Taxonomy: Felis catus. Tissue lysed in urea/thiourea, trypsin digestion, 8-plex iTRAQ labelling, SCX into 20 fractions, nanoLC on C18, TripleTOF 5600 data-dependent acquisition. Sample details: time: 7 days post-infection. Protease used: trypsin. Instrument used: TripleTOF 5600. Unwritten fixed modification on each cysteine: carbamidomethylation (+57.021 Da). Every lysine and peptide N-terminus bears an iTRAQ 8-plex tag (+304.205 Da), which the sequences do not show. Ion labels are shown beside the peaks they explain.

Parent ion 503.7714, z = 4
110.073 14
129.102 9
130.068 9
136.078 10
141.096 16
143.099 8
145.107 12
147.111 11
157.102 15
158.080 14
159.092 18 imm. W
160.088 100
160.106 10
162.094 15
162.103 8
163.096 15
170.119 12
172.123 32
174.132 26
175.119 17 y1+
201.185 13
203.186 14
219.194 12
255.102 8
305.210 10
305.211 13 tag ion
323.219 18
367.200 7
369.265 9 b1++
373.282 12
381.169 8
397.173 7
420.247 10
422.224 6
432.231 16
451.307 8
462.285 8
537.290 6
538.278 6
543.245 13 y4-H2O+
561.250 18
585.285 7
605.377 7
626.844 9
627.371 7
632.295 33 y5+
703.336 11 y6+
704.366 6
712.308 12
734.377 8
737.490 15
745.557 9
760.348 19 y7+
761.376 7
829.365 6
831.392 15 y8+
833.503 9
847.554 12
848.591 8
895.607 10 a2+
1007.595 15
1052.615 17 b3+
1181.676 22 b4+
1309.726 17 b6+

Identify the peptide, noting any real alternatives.
KWEEAGAAEQER (confident)

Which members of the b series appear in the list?
b1, b3, b4 and b6.

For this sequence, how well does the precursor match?
That is an error of -1.0 ppm, since the calculated m/z is 503.7719.

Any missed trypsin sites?
The chain stayed uncut after K1, which makes 1.